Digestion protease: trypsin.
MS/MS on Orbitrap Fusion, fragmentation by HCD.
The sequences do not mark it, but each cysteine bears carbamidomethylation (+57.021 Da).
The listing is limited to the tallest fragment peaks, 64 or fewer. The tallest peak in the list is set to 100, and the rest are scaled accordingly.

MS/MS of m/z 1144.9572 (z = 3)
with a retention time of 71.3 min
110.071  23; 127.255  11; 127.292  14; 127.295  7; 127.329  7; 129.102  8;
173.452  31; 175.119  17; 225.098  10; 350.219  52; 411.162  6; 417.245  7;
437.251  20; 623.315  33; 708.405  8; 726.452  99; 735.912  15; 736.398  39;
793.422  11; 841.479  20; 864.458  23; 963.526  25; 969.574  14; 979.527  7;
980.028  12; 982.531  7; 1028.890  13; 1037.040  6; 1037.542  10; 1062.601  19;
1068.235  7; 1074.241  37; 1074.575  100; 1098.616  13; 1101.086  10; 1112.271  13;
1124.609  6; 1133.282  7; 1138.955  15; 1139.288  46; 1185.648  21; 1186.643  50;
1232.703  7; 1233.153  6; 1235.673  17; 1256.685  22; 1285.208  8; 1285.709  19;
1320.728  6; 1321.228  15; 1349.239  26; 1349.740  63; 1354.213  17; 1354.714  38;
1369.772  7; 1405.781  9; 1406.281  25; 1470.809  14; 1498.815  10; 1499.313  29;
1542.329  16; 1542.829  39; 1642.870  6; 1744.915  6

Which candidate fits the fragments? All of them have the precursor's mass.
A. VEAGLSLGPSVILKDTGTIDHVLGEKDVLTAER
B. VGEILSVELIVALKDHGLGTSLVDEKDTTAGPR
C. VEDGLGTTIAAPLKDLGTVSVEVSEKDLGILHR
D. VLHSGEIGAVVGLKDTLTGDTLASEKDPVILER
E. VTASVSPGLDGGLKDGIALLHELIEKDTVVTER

D fits best. Tally of matched b and y ions: 1 for A, 1 for B, 1 for C, 33 for D and 1 for E.

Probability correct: 99%
Assigned peaks:
mz,ion
175.119,y1
417.245,y3
726.452,y6
841.479,y7
969.574,y8
1098.616,y9
1185.648,y10
1256.685,y11
1369.772,y12
1470.809,y13
735.912,y13++
1642.870,y15
979.527,y18++
1037.040,y19++
1101.086,y20++
1235.673,y23++
1285.208,y24++
1320.728,y25++
1349.239,y26++
1405.781,y27++
1498.815,y29++
1542.329,y30++
1074.241,y31+++
350.219,b3
437.251,b4
623.315,b6
736.398,b7
793.422,b8
864.458,b9
963.526,b10
1062.601,b11
1232.703,b13
1124.609,b23++
1354.213,b27++
708.405,a7
1138.955,prec-H2O+++
1139.288,prec-NH3+++
225.098,internal HS
411.162,internal HSGE
110.071,H immonium
980.028,y18++ isotope
1037.542,y19++ isotope
1074.575,y31+++ isotope
1285.709,y24++ isotope
1321.228,y25++ isotope
1349.740,y26++ isotope
1354.714,b27++ isotope
1406.281,y27++ isotope
1499.313,y29++ isotope
1542.829,y30++ isotope